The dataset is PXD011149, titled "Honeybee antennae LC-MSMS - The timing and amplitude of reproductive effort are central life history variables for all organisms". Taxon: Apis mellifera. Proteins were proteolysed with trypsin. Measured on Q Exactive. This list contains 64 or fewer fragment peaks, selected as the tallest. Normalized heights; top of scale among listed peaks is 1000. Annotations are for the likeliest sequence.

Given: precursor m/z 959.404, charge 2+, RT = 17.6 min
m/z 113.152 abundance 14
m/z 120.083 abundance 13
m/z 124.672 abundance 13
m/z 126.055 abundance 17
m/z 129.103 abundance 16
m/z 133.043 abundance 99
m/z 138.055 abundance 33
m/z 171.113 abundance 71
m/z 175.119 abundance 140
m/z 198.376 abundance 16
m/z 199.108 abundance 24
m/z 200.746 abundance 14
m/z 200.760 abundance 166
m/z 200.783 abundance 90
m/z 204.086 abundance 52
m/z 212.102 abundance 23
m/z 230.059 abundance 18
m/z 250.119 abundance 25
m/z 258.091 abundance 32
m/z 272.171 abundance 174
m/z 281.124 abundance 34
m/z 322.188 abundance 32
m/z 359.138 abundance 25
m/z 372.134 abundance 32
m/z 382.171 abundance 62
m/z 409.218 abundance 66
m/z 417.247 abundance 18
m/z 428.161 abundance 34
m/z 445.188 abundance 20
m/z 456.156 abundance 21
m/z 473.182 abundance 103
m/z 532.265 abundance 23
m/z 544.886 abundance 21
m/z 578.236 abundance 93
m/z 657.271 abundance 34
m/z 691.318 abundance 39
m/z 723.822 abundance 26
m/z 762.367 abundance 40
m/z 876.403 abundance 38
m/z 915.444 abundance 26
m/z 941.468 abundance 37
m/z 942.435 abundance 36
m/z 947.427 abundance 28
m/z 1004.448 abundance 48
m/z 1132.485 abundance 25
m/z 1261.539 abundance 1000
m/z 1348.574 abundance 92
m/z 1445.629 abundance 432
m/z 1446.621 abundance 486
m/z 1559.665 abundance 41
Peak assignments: y1 = 175.12; y4 = 578.24; y5 = 691.32; y6 = 762.37; y7 = 876.40; y8 = 947.43; y9 = 1004.45; y11 = 1261.54; y12 = 1348.57; y13 = 1445.63; y14 = 1559.67; b2 = 199.11; b3 = 359.14; b4 = 473.18; b6 = 657.27; b4-NH3 = 456.16; a2 = 171.11; a4 = 445.19; internal NP = 212.10; internal PC[Carbamidomethyl] = 258.09; internal PC[Carbamidomethyl]N = 372.13; C(cam) immonium = 133.04; y13 13C = 1446.62
Shortlist: {"TPC[Carbamidomethyl]NPSPC[Carbamidomethyl]GANAIC[Carbamidomethyl]NER": "99%"}
Modified residues: carbamidomethylation on C3, carbamidomethylation on C8 and carbamidomethylation on C14; Elemental formula: C74H120N26O28S3; Monoisotopic mass: 1916.7928 Da; Matched intensity: 73%; Taxon: Apis mellifera; Precursor neutral mass: 1916.793 Da; Residues the ladder does not order: T1-P2, P7-C8, C14-E16